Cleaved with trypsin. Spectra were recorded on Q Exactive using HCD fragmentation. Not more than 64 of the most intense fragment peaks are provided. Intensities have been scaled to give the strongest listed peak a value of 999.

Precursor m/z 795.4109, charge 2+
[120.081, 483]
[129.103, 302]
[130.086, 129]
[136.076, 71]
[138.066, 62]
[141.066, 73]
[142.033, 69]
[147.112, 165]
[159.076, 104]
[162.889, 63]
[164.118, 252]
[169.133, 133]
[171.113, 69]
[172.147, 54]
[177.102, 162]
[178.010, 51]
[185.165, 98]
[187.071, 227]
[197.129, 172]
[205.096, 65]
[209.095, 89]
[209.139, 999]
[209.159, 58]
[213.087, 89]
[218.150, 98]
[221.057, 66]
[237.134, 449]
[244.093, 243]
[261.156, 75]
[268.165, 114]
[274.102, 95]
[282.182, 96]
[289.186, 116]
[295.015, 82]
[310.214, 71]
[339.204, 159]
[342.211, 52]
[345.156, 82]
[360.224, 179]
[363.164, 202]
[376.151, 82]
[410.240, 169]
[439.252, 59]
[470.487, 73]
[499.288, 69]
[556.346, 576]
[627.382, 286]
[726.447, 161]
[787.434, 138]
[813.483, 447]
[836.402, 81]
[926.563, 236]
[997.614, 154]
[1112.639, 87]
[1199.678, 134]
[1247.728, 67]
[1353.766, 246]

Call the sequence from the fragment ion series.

The precursor, m/z 795.4109 with charge state 2+, has neutral mass 1588.807 Da.

y series read C-terminus first; origin at water plus a proton (19.018):
y1 147.112: +128.094 = K
y2 218.150: +71.038 = A
y3 289.186: +71.036 = A
y4 360.224: +71.038 = A
y6 556.346: +196.122 = a gap that fits P + V (order open)
y7 627.382: +71.036 = A
y8 726.447: +99.065 = V
y9 813.483: +87.036 = S
y10 926.563: +113.080 = L/I
y11 997.614: +71.051 = A
y12 1112.639: +115.025 = D
Gap from the last y ion to MH+: 477.18 = a gap (residues unknown)

b series, read from the N-terminus, starting from a proton (1.007):
b ion 187.071: +186.064 = a gap that fits W, or A + D, or E + G (order open)
b ion 244.093: +57.022 = G

From b 244.093, y 1112.639 and the neutral mass: 234.09 = a gap that fits A + Y, or F + S (order open)

Putting the steps together: [186.064 Da]G[234.09 Da]DALSVA[196.122 Da]AAAK. This is not a full sequence. Each L may be isoleucine.

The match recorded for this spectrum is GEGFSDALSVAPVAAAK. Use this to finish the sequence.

The gap of 186.064 is GE, calculated 186.064.
The gap of 234.09 is FS, calculated 234.100.
The gap of 196.122 is PV, calculated 196.121.
Calculated mass 1588.810 Da; observed 1588.807 Da.

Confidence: 0.99
Assignments: 147.112 = y1, 218.150 = y2, 289.186 = y3, 360.224 = y4, 556.346 = y6, 627.382 = y7, 726.447 = y8, 813.483 = y9, 926.563 = y10, 997.614 = y11, 1112.639 = y12, 187.071 = b2, 244.093 = b3, 129.103 = y1-18, 130.086 = y1-17, 342.211 = y4-18, 159.076 = a2, 169.133 = PV-28 internal, 171.113 = VA internal, 177.102 = GF-28 internal, 197.129 = PV internal, 205.096 = GF internal, 268.165 = VAP internal, 274.102 = SDA internal, 339.204 = APVA internal, 410.240 = PVAAA internal, 120.081 = imm F